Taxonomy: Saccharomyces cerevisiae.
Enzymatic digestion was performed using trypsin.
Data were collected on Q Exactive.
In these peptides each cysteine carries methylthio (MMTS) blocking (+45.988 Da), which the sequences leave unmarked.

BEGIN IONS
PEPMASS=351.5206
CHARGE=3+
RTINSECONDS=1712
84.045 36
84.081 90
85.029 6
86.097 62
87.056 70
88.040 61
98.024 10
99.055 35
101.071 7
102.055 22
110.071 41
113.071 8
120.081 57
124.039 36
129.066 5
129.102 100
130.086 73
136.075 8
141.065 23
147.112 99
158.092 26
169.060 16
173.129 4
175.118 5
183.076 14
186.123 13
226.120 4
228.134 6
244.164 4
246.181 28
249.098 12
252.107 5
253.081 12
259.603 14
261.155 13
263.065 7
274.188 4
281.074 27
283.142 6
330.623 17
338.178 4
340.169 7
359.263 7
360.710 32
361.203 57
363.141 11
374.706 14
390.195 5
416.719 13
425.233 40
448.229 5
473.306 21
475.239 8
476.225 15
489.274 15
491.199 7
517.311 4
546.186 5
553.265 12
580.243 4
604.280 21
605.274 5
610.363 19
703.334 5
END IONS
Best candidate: NAEQHNLVK (0.99)
Elemental formula: C44H73N15O15 | Calculated mass: 1051.5411 Da | Organism: Saccharomyces cerevisiae | Stretches of unproven order: N1-Q4
Interpreted peaks:
147.11  y1
246.18  y2
359.26  y3
473.31  y4
610.36  y5
580.24  b5
129.10  y1-H2O
130.09  y1-NH3
361.20  y6-NH3(2+)
425.23  y7-H2O(2+)
169.06  b2-NH3
87.06  a1
158.09  a2
84.05  immonium E-H2O
84.08  immonium K-NH3
86.10  immonium L/I
101.07  immonium Q
102.06  immonium E
110.07  immonium H